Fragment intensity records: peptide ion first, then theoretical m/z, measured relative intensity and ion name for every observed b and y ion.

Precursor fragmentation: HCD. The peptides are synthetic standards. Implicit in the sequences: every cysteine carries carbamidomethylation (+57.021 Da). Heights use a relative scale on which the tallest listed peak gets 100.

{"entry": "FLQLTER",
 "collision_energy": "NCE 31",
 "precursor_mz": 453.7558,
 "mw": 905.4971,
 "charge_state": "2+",
 "ms2": [[175.119, 19, "y1"], [261.160, 21, "b2"], [304.162, 7, "y2"], [323.680, 2, "y5(2+)"], [380.222, 2, "y6(2+)"], [389.218, 7, "b3"], [405.209, 29, "y3"], [518.293, 50, "y4"], [646.352, 100, "y5"], [759.436, 15, "y6"]]}

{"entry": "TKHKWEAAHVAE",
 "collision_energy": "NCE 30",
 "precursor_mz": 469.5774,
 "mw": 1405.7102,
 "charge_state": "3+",
 "ms2": [[148.060, 31, "y1"], [219.098, 34, "y2"], [230.150, 15, "b2"], [318.166, 3, "y3"], [341.195, 3, "b5(2+)"], [367.209, 5, "b3"], [405.716, 5, "b6(2+)"], [441.235, 2, "b7(2+)"], [455.225, 2, "y4"], [476.754, 8, "b8(2+)"], [520.762, 4, "y9(2+)"], [545.283, 100, "b9(2+)"], [589.291, 28, "y10(2+)"], [594.817, 18, "b10(2+)"], [597.299, 4, "y6"], [630.336, 7, "b11(2+)"], [912.421, 6, "y8"], [952.500, 5, "b8"]]}

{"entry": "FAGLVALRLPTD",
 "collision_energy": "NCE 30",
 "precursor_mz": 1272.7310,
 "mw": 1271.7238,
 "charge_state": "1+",
 "ms2": [[332.145, 14, "y3"], [389.218, 20, "b4"], [488.287, 27, "b5"], [559.324, 27, "b6"], [601.330, 24, "y5"], [672.408, 25, "b7"], [785.452, 10, "y7"], [828.509, 100, "b8"], [941.593, 60, "b9"], [1139.693, 37, "b11"]]}

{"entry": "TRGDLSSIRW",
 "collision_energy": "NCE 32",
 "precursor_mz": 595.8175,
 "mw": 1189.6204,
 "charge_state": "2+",
 "ms2": [[205.097, 56, "y1"], [258.156, 24, "b2"], [361.198, 16, "y2"], [430.204, 73, "b4"], [493.773, 76, "b9(2+)"], [545.294, 11, "y9(2+)"], [561.314, 16, "y4"], [630.321, 22, "b6"], [648.346, 38, "y5"], [717.353, 40, "b7"], [761.430, 76, "y6"], [830.437, 42, "b8"], [876.457, 13, "y7"], [933.479, 100, "y8"]]}

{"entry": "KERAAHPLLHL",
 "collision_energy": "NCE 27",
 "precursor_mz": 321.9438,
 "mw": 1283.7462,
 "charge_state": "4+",
 "ms2": [[132.102, 26, "y1"], [231.798, 2, "b6(3+)"], [269.161, 52, "y2"], [278.664, 1, "b5(2+)"], [296.694, 100, "y5(2+)"], [347.193, 42, "b6(2+)"], [382.245, 26, "y3"], [386.224, 26, "y10(3+)"], [395.720, 8, "b7(2+)"], [414.246, 2, "b3"], [452.262, 24, "b8(2+)"], [495.329, 33, "y4"], [508.804, 11, "b9(2+)"], [556.320, 4, "b5"], [592.382, 16, "y5"], [693.379, 8, "b6"]]}

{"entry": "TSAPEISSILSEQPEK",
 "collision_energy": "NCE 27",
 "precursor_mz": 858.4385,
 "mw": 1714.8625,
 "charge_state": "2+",
 "ms2": [[147.113, 7, "y1"], [189.087, 3, "b2"], [260.124, 4, "b3"], [373.208, 31, "y3"], [486.219, 7, "b5"], [501.267, 7, "y4"], [599.304, 8, "b6"], [630.309, 5, "y5"], [717.341, 26, "y6"], [728.880, 100, "y13(2+)"], [764.399, 22, "y14(2+)"], [830.425, 34, "y7"], [886.452, 3, "b9"], [943.509, 13, "y8"], [1030.542, 23, "y9"], [1117.573, 60, "y10"], [1230.658, 28, "y11"], [1343.669, 2, "b13"], [1359.700, 14, "y12"], [1456.753, 28, "y13"], [1527.790, 1, "y14"]]}

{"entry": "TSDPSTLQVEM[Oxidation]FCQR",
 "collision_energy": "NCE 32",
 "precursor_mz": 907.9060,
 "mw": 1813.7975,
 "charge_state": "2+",
 "ms2": [[175.119, 14, "y1"], [189.087, 4, "b2"], [303.178, 11, "y2"], [304.114, 16, "b3"], [401.167, 10, "b4"], [463.208, 26, "y3"], [488.199, 5, "b5"], [557.244, 3, "y8(2+)"], [589.246, 10, "b6"], [610.277, 30, "y4"], [613.786, 2, "y9(2+)"], [702.330, 20, "b7"], [756.353, 46, "y12(2+)"], [757.312, 30, "y5"], [813.866, 2, "y13(2+)"], [830.389, 11, "b8"], [886.355, 80, "y6"], [929.457, 5, "b9"], [985.423, 74, "y7"], [1113.482, 100, "y8"], [1226.566, 50, "y9"], [1327.613, 23, "y10"], [1414.645, 13, "y11"], [1511.698, 13, "y12"]]}

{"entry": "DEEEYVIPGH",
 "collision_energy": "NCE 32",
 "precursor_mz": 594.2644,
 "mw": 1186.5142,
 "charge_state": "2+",
 "ms2": [[156.077, 27, "y1"], [213.098, 8, "y2"], [245.077, 26, "b2"], [310.151, 100, "y3"], [374.119, 13, "b3"], [423.235, 20, "y4"], [503.162, 7, "b4"], [522.303, 4, "y5"], [666.225, 3, "b5"], [685.367, 5, "y6"], [814.409, 2, "y7"], [943.452, 1, "y8"]]}

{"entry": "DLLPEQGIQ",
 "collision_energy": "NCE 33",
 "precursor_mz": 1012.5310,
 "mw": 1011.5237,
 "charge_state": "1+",
 "ms2": [[147.076, 54, "y1"], [229.118, 25, "b2"], [260.160, 22, "y2"], [342.202, 13, "b3"], [445.241, 27, "y4"], [671.336, 100, "y6"], [696.356, 9, "b6"], [753.378, 46, "b7"], [784.420, 10, "y7"], [866.462, 12, "b8"]]}

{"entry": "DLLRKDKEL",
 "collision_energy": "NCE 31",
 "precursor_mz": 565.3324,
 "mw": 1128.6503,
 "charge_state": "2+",
 "ms2": [[132.102, 7, "y1"], [229.118, 9, "b2"], [261.145, 3, "y2"], [389.239, 10, "y3"], [394.735, 2, "y6(2+)"], [435.264, 58, "b7(2+)"], [451.277, 11, "y7(2+)"], [498.303, 6, "b4"], [499.785, 100, "b8(2+)"], [507.819, 34, "y8(2+)"], [626.398, 11, "b5"], [632.361, 3, "y5"], [741.425, 35, "b6"], [788.462, 7, "y6"], [869.520, 31, "b7"], [901.547, 13, "y7"], [998.563, 7, "b8"]]}

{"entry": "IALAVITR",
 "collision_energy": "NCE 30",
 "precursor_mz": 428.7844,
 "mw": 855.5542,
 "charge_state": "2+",
 "ms2": [[175.119, 7, "y1"], [185.128, 60, "b2"], [244.663, 2, "y4(2+)"], [276.167, 6, "y2"], [298.213, 11, "b3"], [336.724, 2, "y6(2+)"], [369.250, 3, "b4"], [389.251, 22, "y3"], [488.319, 51, "y4"], [559.356, 80, "y5"], [672.440, 100, "y6"], [743.477, 58, "y7"]]}

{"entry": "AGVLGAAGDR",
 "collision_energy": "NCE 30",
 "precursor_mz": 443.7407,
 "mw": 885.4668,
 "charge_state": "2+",
 "ms2": [[129.066, 2, "b2"], [175.119, 10, "y1"], [228.134, 35, "b3"], [330.177, 3, "y7(2+)"], [341.218, 2, "b4"], [347.167, 6, "y3"], [418.204, 12, "y4"], [489.242, 15, "y5"], [546.263, 100, "y6"], [659.347, 46, "y7"], [758.416, 2, "y8"], [815.437, 2, "y9"]]}

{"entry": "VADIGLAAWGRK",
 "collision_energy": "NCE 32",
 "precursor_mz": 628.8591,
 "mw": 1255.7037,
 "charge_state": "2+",
 "ms2": [[147.113, 2, "y1"], [171.113, 18, "b2"], [286.140, 84, "b3"], [344.698, 2, "y6(2+)"], [360.235, 11, "y3"], [399.224, 7, "b4"], [401.240, 2, "y7(2+)"], [429.751, 10, "y8(2+)"], [456.245, 10, "b5"], [486.293, 19, "y9(2+)"], [543.806, 15, "y10(2+)"], [546.315, 19, "y4"], [569.329, 4, "b6"], [579.325, 16, "y11(2+)"], [617.352, 33, "y5"], [640.366, 2, "b7"], [688.389, 55, "y6"], [801.473, 22, "y7"], [858.494, 100, "y8"], [971.578, 16, "y9"], [1086.605, 23, "y10"], [1110.605, 1, "b11"], [1157.643, 6, "y11"]]}

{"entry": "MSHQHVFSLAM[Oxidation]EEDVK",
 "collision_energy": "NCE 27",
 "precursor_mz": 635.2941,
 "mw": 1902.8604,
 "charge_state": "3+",
 "ms2": [[147.113, 21, "y1"], [219.080, 10, "b2"], [246.181, 59, "y2"], [311.132, 28, "b5(2+)"], [356.139, 7, "b3"], [360.666, 79, "b6(2+)"], [361.208, 7, "y3"], [383.668, 7, "y6(2+)"], [419.187, 21, "y7(2+)"], [434.200, 76, "b7(2+)"], [475.729, 10, "y8(2+)"], [477.716, 76, "b8(2+)"], [484.197, 7, "b4"], [490.251, 10, "y4"], [519.245, 7, "y9(2+)"], [534.258, 38, "b9(2+)"], [569.777, 48, "b10(2+)"], [592.779, 14, "y10(2+)"], [619.293, 28, "y5"], [621.256, 55, "b5"], [643.294, 21, "b11(2+)"], [707.816, 10, "b12(2+)"], [710.842, 3, "y12(2+)"], [720.325, 45, "b6"], [766.329, 62, "y6"], [772.337, 7, "b13(2+)"], [774.872, 7, "y13(2+)"], [829.851, 55, "b14(2+)"], [837.366, 100, "y7"], [843.401, 17, "y14(2+)"], [867.393, 17, "b7"], [879.385, 7, "b15(2+)"], [886.917, 34, "y15(2+)"], [950.450, 31, "y8"], [954.425, 14, "b8"], [1037.482, 69, "y9"], [1067.509, 10, "b9"], [1138.546, 10, "b10"], [1184.550, 45, "y10"]]}